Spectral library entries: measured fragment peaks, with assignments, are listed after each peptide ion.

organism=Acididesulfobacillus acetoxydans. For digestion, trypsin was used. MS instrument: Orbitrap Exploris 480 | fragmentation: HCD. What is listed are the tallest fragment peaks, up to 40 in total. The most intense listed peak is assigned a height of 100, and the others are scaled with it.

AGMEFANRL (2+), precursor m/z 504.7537
101.071[3][a2] 102.055[4][imm(E)] 104.053[78][imm(M)] 113.072[6]
120.081[11][imm(F)] 129.066[6][b2] 129.103[5] 136.076[3]
161.075[9][internal-GM-CO] 175.120[3] 189.070[7][internal-GM] 215.086[6]
231.115[4] 233.096[9][internal-ME-CO] 249.091[2] 259.109[2]
260.108[10][b3] 261.091[14][internal-ME] 288.205[3][y2] 318.113[6][internal-GME]
332.163[3] 360.203[3] 361.154[4][a4] 389.151[5][b4]
402.249[14][y3] 473.286[47][y4] 483.240[3] 496.255[4]
507.270[6] 544.783[21] 618.310[10] 620.355[100][y5]
636.314[6] 672.350[3] 687.832[6] 731.387[15][y6-H2O]
747.383[3] 749.398[80][y6] 880.440[9][y7] 937.462[15][y8]
Certainty: firm

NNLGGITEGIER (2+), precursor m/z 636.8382
101.108[6] 129.103[84] 136.077[6] 175.120[14][y1]
184.072[8] 197.165[10] 212.068[13][b2-NH3] 229.094[57][b2]
240.136[6] 242.188[8] 325.151[8][b3-NH3] 342.178[20][b3]
470.774[8] 474.269[13][y4] 527.321[11] 568.322[19]
603.313[9][y5] 604.366[53] 612.413[6] 627.359[6]
627.849[7] 628.341[8] 632.322[31] 640.407[11]
681.406[15] 704.362[35][y6] 745.406[17] 796.436[11]
817.441[6][y7] 860.429[15] 874.468[26][y8] 931.489[100][y9]
939.545[7] 940.552[10] 966.543[32] 1030.539[35]
1044.573[28][y10] 1079.622[19] 1080.638[11] 1143.614[20]
Certainty: firm

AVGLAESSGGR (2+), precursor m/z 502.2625
110.072[7] 129.103[96] 130.087[12] 143.119[60][a2]
147.114[48] 171.114[32][b2] 175.120[18][y1] 199.181[38]
203.067[11] 227.176[52] 228.136[28][b3] 240.137[22]
242.151[14][internal-GLA] 246.184[9] 254.916[6] 258.146[63]
274.121[7] 276.157[100] 276.192[8] 356.220[19]
389.242[41] 401.247[15] 463.229[21][y5] 475.266[10]
493.272[21] 505.781[10] 520.856[6] 563.331[7]
592.266[32][y6] 663.310[82][y7] 670.872[11] 730.448[18]
758.383[9][y8-H2O] 761.416[19] 774.427[14] 776.397[11][y8]
801.491[13] 828.495[8] 833.414[77][y9] 912.310[7]
Certainty: firm

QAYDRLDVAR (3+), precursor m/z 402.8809
101.071[7][a1] 112.088[4][imm(R-NH3)] 120.081[8] 129.103[22]
136.077[49][imm(Y)] 154.099[10] 155.083[22] 157.134[7]
158.094[5][y1-NH3] 172.110[5][a2] 175.120[23][y1] 182.094[5][b2-H2O]
183.078[9][b2-NH3] 207.115[3] 229.130[4][y2-NH3] 246.157[11][y2]
309.178[3] 309.678[7] 310.178[11] 336.516[4][y8+++]
345.226[24][y3] 365.224[30][y6++] 385.220[4][internal-DRL] 396.878[100][p-H2O+++]
414.229[5] 422.743[51] 460.255[18][y4] 495.265[4][y8-H2O++]
500.248[7][internal-DRLD] 504.270[81][y8++] 539.789[29][y9++] 573.338[7][y5]
595.307[11] 617.252[7] 618.347[6] 619.349[7]
631.391[3] 663.308[7] 833.418[3] 845.388[6][b7-NH3]
Certainty: firm